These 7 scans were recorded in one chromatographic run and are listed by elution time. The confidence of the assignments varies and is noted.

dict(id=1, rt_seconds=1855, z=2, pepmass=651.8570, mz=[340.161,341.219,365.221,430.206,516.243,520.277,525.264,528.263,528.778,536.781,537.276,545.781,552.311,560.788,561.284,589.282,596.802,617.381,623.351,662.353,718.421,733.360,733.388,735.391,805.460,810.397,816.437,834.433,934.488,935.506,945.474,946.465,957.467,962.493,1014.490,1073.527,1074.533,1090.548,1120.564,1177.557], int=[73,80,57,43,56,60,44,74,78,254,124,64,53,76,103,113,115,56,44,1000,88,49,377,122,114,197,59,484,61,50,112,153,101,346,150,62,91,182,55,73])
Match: not identified

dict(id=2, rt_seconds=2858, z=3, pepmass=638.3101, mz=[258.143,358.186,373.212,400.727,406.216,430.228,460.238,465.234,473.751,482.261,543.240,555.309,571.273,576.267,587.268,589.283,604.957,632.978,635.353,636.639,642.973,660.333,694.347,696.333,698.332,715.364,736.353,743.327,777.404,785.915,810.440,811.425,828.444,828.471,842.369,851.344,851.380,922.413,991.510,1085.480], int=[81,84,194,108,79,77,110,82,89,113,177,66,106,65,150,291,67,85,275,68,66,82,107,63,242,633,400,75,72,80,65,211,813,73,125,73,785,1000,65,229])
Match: LKETQN(deam)LYADFESPEK
Certainty: 0.60
Lower-ranked matches: LKETQ(deam)NLYADFESPEK (prob. 0.35)
Fragment ions, taking the likeliest candidate: y8 922.413; b7 828.444; y7 851.380; b6 715.364; y6 736.353; y5 589.283; b6-17 698.332; y9 1085.480; b7-17 811.425; y3 373.212; y9^2+ 543.240; y4 460.238; y5-18 571.273; b6^2+ 358.186; y2-18 258.143; b7-17^2+ 406.216; b7-18 810.440; b8 991.510

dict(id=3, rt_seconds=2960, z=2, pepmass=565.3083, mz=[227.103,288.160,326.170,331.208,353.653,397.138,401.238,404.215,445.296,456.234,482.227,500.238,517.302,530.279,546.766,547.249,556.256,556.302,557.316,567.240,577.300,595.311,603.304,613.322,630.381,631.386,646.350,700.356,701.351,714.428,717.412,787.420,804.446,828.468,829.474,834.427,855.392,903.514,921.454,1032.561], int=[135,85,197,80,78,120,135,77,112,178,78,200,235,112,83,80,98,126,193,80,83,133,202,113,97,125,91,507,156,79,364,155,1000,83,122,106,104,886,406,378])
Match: PEVSSILEQK
Certainty: 0.99
Precursor mass error: -0.5 ppm | Residues whose order the peaks leave open: E8-K10
Fragment ions: y7 804.446; y8 903.514; y9 1032.561; y6 717.412; y4 517.302; b5 500.238; b3 326.170; y7-17 787.420; b2 227.103; int. SSIL 401.238; b6-18 595.311; precursor-18^2+ 556.302; b6 613.322; y5 630.381; b5-18 482.227; y3 404.215

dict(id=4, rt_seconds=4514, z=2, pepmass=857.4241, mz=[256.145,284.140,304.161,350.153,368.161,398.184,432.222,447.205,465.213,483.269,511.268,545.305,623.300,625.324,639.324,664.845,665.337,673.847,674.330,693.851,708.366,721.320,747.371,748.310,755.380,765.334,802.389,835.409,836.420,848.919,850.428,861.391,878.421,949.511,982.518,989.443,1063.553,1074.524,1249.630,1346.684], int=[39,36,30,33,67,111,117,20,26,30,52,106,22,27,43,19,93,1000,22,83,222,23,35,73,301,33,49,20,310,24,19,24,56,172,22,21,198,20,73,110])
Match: none found

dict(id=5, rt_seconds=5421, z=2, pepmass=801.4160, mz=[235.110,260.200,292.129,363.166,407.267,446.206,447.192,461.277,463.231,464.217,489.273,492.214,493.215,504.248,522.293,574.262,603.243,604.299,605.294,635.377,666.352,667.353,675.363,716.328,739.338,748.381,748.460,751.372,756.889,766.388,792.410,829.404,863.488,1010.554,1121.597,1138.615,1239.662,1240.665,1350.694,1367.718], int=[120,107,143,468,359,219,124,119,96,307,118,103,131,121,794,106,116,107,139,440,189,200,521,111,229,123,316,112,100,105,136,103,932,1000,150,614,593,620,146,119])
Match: unknown

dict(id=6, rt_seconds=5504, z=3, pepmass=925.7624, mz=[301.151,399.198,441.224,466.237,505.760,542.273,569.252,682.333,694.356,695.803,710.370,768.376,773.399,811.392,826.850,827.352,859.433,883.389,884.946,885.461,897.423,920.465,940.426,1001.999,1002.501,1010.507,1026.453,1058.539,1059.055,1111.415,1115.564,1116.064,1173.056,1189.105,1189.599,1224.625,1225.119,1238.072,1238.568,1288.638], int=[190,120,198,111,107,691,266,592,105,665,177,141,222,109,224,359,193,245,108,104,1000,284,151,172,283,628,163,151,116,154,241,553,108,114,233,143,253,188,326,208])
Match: HGFVTPEQ(deam)ESNYFDILSQLHMPGQ
Certainty: 0.80
Lower-ranked matches: HGFVTPEQESN(deam)YFDILSQLHMPGQ (prob. 0.05)
Fragment ions, taking the likeliest candidate: b8 897.423; b5 542.273; b12^2+ 695.803; y9 1010.507; y6 682.333; b14^2+ iso1 827.352; b21^2+ iso1 1238.568; y5 569.252; b15^2+ 883.389; b14^2+ 826.850; b4 441.224; y3 301.151; b21^2+ 1238.072; b9 1026.453; b7 768.376; y9^2+ 505.760

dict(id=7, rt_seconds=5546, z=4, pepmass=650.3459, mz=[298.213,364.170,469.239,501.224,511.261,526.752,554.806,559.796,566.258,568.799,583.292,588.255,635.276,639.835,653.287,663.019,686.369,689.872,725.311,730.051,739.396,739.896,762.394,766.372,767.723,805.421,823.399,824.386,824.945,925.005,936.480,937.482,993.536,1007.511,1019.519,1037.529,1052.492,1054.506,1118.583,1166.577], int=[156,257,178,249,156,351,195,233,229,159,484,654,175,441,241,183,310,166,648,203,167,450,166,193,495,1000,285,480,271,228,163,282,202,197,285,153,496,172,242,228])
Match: ALIDEAHSLGLTVLLDLVHSHGC(cam)K
Certainty: 0.75
Fragment ions: y22^3+ 805.421; y5 588.255; y6 725.311; y9 1052.492; y21^3+ 767.723; y10^2+ 583.292; y7 824.386; y13^2+ 739.896; y11^2+ 639.835; y9^2+ 526.752; y19^3+ 686.369; y8 937.482; y15^2+ 824.945; y3 364.170; y4 501.224; y17^2+ 925.005; y18^2+ 993.536; b10 1007.511; y8^2+ 469.239; b3 298.213

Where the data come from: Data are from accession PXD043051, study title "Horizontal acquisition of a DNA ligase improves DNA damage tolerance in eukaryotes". The sample derives from Adineta vaga. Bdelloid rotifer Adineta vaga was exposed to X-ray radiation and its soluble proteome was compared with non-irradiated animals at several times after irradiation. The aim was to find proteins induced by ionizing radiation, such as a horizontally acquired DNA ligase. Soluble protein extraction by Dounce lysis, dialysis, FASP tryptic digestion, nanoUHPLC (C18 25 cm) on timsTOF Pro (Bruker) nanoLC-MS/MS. The proteins were cleaved with trypsin. Tandem mass spectra were obtained on timsTOF Pro.